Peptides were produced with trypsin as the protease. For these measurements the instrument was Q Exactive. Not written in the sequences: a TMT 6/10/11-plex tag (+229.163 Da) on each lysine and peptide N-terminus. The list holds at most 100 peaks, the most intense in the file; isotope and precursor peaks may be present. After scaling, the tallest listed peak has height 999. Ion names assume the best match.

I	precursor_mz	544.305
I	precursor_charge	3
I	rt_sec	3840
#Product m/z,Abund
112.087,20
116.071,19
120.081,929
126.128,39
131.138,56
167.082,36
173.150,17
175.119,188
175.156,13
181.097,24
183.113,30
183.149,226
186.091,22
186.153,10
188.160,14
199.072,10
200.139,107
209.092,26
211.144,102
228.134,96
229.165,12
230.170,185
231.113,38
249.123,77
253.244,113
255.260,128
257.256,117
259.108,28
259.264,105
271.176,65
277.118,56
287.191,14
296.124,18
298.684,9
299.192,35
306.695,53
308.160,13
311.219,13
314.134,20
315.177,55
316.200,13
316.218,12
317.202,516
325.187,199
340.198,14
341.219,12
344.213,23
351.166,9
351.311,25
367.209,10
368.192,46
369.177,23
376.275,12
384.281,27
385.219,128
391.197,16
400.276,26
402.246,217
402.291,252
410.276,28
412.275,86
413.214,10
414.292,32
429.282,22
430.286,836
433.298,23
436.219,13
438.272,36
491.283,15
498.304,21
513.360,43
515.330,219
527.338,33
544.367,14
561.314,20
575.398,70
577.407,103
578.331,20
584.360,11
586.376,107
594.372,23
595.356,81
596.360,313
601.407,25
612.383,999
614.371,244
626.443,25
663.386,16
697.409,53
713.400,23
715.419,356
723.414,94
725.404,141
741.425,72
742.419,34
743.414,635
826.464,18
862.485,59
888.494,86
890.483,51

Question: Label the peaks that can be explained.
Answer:
| m/z | ion |
|---|---|
| 175.119 | y1 +R |
| 402.246 | y3 +NL |
| 515.330 | y4 +I |
| 612.383 | y5 +P |
| 306.695 | y5^2+ |
| 741.425 | y6 +E |
| 888.494 | y7 +F |
| 317.202 | b1 +S |
| 430.286 | b2 +L |
| 527.338 | b3 +P |
| 614.371 | b4 +S |
| 743.414 | b5 +E |
| 890.483 | b6 +F |
| 271.176 | y2-NH3 |
| 385.219 | y3-NH3 |
| 498.304 | y4-NH3 |
| 595.356 | y5-NH3 |
| 723.414 | y6-H2O |
| 412.275 | b2-H2O |
| 596.360 | b4-H2O |
| 725.404 | b5-H2O |
| 402.291 | a2 |
| 586.376 | a4 |
| 715.419 | a5 |
| 862.485 | a6 |
| 183.149 | int LP-CO |
| 200.139 | int IN-CO |
| 211.144 | int LP |
| 228.134 | int IN |
| 249.123 | int EF-CO |
| 259.108 | int EF-H2O |
| 277.118 | int EF |
| 296.124 | int PSE-H2O |
| 314.134 | int PSE |
| 325.187 | int PIN |
| 341.219 | int INL |
| 438.272 | int PINL |
| 112.087 | imm(R-NH3) |
| 120.081 | imm(F) |
| 230.170 | whole tag |
| 126.128 | tag reporter |
| 131.138 | tag reporter |

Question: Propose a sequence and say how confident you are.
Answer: SLPSEFEPINLR (0.99)

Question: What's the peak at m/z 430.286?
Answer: m/z 430.286 corresponds to b2, i.e. the first 2 residues (SL), charge 1+.

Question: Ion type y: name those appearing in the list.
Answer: y1, y3, y4, y5, y6 and y7.

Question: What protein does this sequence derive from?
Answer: Cvc protein (cvc, B0BCJ6), residues 423 to 434; number of other genes with the same peptide: 1.